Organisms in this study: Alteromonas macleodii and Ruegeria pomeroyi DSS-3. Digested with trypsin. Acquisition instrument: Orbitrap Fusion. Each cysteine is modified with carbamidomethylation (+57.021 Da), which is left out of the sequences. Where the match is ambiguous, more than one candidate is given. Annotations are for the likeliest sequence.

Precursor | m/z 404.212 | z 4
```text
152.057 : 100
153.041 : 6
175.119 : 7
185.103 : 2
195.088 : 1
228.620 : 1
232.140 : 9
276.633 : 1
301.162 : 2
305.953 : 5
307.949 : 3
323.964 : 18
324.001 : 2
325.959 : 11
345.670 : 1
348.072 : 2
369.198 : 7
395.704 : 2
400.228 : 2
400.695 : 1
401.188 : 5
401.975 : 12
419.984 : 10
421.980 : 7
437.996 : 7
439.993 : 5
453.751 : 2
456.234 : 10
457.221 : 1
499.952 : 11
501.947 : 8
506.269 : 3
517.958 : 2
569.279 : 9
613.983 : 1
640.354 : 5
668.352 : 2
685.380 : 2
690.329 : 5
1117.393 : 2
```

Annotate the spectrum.
175.119 = y1, 232.140 = y2, 369.198 = y3, 185.103 = y3(2+), 456.234 = y4, 228.620 = y4(2+), 690.329 = y6, 345.670 = y6(2+), 301.162 = b3, 569.279 = b6, 668.352 = b7, 506.269 = b10(2+), 400.695 = y7-18(2+), 401.188 = y7-17(2+), 276.633 = b6-17(2+), 453.751 = b9-18(2+), 640.354 = a7

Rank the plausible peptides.
GSRPGNVKQSFSHGR
Estimated confidence: confident, 99%
Not ruled out: n/a